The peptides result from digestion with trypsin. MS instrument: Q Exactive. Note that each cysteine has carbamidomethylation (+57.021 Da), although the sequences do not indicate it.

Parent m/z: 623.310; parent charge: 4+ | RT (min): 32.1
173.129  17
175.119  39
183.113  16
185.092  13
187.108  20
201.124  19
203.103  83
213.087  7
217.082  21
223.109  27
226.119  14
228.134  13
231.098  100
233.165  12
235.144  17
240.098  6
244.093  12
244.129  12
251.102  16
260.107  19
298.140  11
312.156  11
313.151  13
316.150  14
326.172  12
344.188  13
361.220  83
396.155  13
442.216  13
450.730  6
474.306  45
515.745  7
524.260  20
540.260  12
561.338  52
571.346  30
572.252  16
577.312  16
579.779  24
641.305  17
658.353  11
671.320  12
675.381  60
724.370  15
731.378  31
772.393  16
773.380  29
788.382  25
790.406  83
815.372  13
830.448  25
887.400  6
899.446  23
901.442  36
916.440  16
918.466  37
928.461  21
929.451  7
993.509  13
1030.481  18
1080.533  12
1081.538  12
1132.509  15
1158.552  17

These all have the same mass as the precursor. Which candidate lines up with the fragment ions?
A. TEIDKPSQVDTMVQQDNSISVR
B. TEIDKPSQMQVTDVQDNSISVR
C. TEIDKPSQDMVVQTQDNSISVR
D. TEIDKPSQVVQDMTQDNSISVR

Candidate B. Totals of matched b and y ions: 11 for A, 14 for B, 11 for C and 11 for D.

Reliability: 0.99
Labelled peaks:
231.10	b(2)
203.10	a(2)
790.41	y(7)
361.22	y(3)
675.38	y(6)
561.34	y(5)
474.31	y(4)
175.12	y(1)
918.47	y(8)
901.44	y(8)-NH3
773.38	y(7)-NH3
579.78	b(10)²⁺
899.45	b(8)
217.08	int TD
187.11	int SV
260.11	int QM
201.12	int VT
1030.48	b(9)
173.13	int VT-CO
1158.55	b(10)
772.39	y(7)-H2O
572.25	int PSQMQ
183.11	int VT-H2O
316.15	int VTD
313.15	int PSQ
344.19	b(3)
185.09	int PS
228.13	int QV
326.17	b(3)-H2O
244.09	int QD
671.32	b(12)-NH3²⁺
244.13	int DK
298.14	int VTD-H2O
658.35	y(6)-NH3
213.09	b(2)-H2O
515.75	b(9)²⁺
450.73	y(8)-H2O²⁺